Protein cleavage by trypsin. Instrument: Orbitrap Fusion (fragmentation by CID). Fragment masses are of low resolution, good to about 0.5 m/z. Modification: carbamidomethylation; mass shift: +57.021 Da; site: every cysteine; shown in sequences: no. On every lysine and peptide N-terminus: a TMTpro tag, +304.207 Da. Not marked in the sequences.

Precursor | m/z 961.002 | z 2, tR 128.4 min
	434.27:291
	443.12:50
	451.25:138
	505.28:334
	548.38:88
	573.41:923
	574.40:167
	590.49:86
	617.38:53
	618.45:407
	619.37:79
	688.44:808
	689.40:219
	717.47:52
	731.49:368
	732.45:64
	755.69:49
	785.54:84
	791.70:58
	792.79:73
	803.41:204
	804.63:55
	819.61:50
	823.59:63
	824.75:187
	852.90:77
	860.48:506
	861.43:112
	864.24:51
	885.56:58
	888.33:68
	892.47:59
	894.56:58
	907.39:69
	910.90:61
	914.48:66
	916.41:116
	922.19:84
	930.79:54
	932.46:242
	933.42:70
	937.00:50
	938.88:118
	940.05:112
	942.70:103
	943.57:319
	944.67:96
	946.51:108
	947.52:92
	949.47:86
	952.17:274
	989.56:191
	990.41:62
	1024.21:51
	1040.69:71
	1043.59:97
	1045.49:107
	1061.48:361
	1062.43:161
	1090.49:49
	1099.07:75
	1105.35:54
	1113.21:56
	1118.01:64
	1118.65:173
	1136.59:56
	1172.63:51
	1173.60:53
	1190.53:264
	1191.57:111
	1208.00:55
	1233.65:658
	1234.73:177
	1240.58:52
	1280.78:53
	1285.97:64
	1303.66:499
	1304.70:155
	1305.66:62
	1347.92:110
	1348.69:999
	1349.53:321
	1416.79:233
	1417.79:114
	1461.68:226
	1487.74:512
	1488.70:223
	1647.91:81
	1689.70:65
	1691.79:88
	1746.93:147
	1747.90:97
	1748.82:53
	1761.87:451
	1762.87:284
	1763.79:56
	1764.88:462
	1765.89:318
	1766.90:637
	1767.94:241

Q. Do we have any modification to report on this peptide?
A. Negative.

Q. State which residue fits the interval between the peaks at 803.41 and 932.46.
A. The distance between the peaks is 129.05, which fits the residue mass of glutamate (E), 129.04.

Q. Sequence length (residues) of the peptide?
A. Its length is 13 residues.

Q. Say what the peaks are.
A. 573.41 y4, 688.44 y5, 803.41 y6, 932.46 y7, 1061.48 y8, 1190.53 y9, 1303.66 y10, 1416.79 y11, 1487.74 y12, 434.27 b1, 505.28 b2, 618.45 b3, 731.49 b4, 860.48 b5, 989.56 b6, 1118.65 b7, 1233.65 b8, 1348.69 b9, 1461.68 b10, 1647.91 b11, 1746.93 b12, 914.48 y7-18, 1043.59 y8-18, 1172.63 y9-18, 1173.60 y9-17, 590.49 a3, 952.17 precursor-18^2, 574.40 y4 iso1, 619.37 b3 iso1, 689.40 y5 iso1, 732.45 b4 iso1, 861.43 b5 iso1, 933.42 y7 iso1, 990.41 b6 iso1, 1062.43 y8 iso1, 1191.57 y9 iso1, 1234.73 b8 iso1, 1304.70 y10 iso1, 1349.53 b9 iso1, 1417.79 y11 iso1, 1488.70 y12 iso1, 1747.90 b12 iso1

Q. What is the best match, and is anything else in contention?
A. EAILEEEDDLWVR
Posterior probability: 0.99

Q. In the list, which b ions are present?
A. b1, b2, b3, b4, b5, b6, b7, b8, b9, b10, b11 and b12.

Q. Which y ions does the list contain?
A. y4, y5, y6, y7, y8, y9, y10, y11 and y12.